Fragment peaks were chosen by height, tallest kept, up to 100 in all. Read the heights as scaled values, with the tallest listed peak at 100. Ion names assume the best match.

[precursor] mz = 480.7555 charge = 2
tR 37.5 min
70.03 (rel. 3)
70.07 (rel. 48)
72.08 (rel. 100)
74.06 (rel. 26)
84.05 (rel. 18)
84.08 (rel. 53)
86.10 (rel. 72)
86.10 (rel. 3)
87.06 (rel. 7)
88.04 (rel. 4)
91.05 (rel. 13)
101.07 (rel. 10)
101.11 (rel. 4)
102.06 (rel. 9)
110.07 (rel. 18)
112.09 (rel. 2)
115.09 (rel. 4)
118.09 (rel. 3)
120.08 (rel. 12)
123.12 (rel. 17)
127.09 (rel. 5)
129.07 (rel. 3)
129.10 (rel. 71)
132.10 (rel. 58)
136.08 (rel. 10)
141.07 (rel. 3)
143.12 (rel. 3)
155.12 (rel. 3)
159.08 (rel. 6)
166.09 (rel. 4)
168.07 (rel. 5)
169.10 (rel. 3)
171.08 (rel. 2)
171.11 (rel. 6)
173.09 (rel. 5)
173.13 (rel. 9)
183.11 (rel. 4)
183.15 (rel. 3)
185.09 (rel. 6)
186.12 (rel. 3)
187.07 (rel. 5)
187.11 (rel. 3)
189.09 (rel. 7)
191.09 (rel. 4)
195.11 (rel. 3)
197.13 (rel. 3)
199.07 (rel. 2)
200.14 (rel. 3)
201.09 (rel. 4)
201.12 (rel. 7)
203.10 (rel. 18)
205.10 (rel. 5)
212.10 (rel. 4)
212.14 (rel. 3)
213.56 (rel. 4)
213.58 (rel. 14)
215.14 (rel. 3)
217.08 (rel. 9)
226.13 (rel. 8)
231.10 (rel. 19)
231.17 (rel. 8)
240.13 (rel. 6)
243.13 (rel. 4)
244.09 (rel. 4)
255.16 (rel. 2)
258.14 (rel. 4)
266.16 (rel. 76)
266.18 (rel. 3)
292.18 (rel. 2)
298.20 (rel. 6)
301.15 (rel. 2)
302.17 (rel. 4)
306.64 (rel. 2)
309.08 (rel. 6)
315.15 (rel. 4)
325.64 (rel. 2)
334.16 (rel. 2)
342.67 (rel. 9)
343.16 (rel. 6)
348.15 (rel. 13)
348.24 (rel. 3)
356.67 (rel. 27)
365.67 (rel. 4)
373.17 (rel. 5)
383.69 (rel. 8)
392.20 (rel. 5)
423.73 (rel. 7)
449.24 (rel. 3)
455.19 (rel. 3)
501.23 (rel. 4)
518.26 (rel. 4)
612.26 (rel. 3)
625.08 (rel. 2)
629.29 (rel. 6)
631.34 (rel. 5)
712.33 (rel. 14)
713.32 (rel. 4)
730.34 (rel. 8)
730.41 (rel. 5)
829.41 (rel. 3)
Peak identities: [(132.10, "y1 +L"), (231.17, "y2 +V"), (258.14, "b2 +KE"), (373.17, "b3 +D"), (501.23, "b4 +Q"), (629.29, "b5 +Q"), (315.15, "b5++"), (730.34, "b6 +T"), (365.67, "b6++"), (829.41, "b7 +V"), (240.13, "b2-H2O"), (612.26, "b5-NH3"), (306.64, "b5-NH3++"), (712.33, "b6-H2O"), (356.67, "b6-H2O++"), (101.11, "a1"), (72.08, "Imm-V"), (74.06, "Imm-T"), (84.05, "Imm-E-H2O"), (84.08, "Imm-K-NH3"), (86.10, "Imm-L/I"), (88.04, "Imm-D"), (101.07, "Imm-Q"), (102.06, "Imm-E")]
Call: KEDQQTVL (0.98)
Mods: none
Chemical formula: C40H69N11O16
Monoisotopic mass: 959.4924 Da
Bond coverage: 6 of 7
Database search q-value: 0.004
Order not fixed by the main ion series: K1-E2

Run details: Sample: Homo sapiens. Experimental condition: strain: HAP1; material: cultured cells; extract: HLA class I immunopeptides (W6/32 immunoprecipitation). No digest: the peptides were measured without adding a protease. Instrument: Q Exactive HF; fragmentation: HCD.